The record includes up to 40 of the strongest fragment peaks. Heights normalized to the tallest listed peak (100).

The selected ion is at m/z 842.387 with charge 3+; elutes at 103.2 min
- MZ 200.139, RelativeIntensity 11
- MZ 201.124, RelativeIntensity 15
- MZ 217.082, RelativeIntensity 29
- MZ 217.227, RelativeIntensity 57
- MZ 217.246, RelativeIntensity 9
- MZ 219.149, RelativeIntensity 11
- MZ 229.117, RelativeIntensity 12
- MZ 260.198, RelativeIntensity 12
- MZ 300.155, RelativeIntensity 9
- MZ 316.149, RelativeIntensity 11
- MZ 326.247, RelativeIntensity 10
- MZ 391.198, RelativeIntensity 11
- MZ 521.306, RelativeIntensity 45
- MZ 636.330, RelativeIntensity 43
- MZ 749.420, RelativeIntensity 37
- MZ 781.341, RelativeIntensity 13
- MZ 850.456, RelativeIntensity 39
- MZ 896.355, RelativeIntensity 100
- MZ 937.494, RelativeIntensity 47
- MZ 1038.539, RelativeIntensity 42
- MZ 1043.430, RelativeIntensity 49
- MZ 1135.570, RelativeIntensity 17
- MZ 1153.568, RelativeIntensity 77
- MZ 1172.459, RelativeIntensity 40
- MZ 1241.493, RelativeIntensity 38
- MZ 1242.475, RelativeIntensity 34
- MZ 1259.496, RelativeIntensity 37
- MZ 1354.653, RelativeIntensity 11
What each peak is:
  260.20 y2 +IK
  521.31 y4 +NF
  636.33 y5 +D
  749.42 y6 +L
  850.46 y7 +T
  937.49 y8 +S
  1038.54 y9 +T
  1153.57 y10 +D
  391.20 b3 +KFD
  781.34 b7
  896.36 b8 +D
  1043.43 b9 +F
  1172.46 b10 +E
  1259.50 b11 +S
  1135.57 y10-H2O
  1241.49 b11-H2O
  1242.48 b11-NH3
  201.12 internal SI
  217.08 internal DT
  229.12 internal ID
  316.15 internal SID
Possible sequences:
#1 KFDTSSDDFESIDTSTLDNFIK: confident
PTMs: none
Chemical formula: C110H165N25O43
Backbone bonds with an ion: 14 of 21
Observed mass: 2524.139 Da

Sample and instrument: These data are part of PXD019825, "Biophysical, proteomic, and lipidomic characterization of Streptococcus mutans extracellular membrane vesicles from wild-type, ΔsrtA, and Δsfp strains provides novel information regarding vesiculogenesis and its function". Sample origin: Streptococcus mutans serotype C. Sample details: material: cytoplasmic membrane; medium: Terleckyj defined medium; genotype: sfp deletion. The proteins underwent trypsin digestion. These spectra were measured on Q Exactive HF.